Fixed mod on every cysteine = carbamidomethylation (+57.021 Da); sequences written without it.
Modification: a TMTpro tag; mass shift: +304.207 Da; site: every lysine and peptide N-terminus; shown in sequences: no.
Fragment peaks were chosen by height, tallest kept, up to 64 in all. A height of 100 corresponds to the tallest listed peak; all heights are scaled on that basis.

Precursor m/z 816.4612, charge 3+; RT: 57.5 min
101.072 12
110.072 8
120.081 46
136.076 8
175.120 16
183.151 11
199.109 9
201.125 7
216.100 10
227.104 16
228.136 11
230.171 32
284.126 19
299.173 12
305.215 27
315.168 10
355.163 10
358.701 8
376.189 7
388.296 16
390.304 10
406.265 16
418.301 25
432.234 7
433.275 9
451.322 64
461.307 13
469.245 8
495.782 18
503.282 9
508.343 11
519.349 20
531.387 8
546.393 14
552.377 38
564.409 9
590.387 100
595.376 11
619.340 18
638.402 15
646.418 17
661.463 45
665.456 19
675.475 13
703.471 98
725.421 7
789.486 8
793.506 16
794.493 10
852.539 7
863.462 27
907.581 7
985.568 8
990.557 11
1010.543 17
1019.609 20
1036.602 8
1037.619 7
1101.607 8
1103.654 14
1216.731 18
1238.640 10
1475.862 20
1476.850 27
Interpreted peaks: 451.322: y1 +K; 564.409: y2 +I; 661.463: y3 +P; 433.275: b1 +Q; 619.340: b3 +EG; 863.462: b5 +PF; 1010.543: b6 +F; 1238.640: b8 +LD; 546.393: y2-H2O; 284.126: int(EGP); 376.189: int(FLD); 101.072: imm Q; 120.081: imm F; 305.215: tag ion
Suggested sequence: QEGPFFLDFNSTVPIK - 0.99
PTMs: only the fixed ones
Formula: C103[13C]14H177N21[15N]4O31
Error: +9.2 ppm
Bond coverage: 8 of 15
Protein: Calpain-7 (Capn7, Q9R1S8)
Residues: 793-808
Organism: Mus musculus
Neutral mass: 2446.362 Da
Residues whose order the peaks leave open: E2-G3, P4-F5, L7-D8, F9-V13

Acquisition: Sample species: Mus musculus. Sample conditions: material: medial prefrontal cortex. The digestion used trypsin. For these measurements the instrument was Orbitrap Fusion Lumos.